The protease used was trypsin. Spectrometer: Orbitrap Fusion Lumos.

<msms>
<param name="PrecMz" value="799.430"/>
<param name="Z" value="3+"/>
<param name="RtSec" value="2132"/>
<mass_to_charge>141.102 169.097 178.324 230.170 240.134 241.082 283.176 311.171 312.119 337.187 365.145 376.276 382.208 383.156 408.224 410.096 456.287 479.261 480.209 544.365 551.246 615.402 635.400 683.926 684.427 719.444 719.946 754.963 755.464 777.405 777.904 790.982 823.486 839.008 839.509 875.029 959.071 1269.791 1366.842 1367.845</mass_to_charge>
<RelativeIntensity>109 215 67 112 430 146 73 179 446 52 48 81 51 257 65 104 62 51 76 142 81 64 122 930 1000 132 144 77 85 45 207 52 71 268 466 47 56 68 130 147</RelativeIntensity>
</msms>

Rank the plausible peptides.
[+42.0106]-S[+79.9663]EAAPAAPAAAPPAEK[+229.1629]APAK[+229.1629] (confidence 99%)

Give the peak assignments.
141.102 = int(AP-CO), 169.097 = int(AP), 230.170 = tag ion, 240.134 = int(AAP), 241.082 = b2-H3PO4, 311.171 = int(AAPA), 312.119 = b3-H3PO4, 337.187 = int(PAAP), 376.276 = y1, 383.156 = b4-H3PO4, 408.224 = int(PAAPA), 410.096 = b3, 479.261 = int(PAAPAA), 480.209 = b5-H3PO4, 544.365 = y3, 551.246 = b6-H3PO4, 615.402 = y4, 635.400 = y8 2+, 683.926 = y9 2+, 684.427 = y9 2+ iso1, 719.444 = y10 2+, 719.946 = y10 2+ iso1, 754.963 = y11 2+, 755.464 = y11 2+ iso1, 823.486 = int(PPAEK[+229.1629]A), 839.008 = y13 2+, 839.509 = y13 2+ iso1, 1269.791 = y8, 1366.842 = y9, 1367.845 = y9 iso1

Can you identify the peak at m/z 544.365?
The m/z 544.365 peak is y3, meaning the last 3 residues (PAK), charge 1+.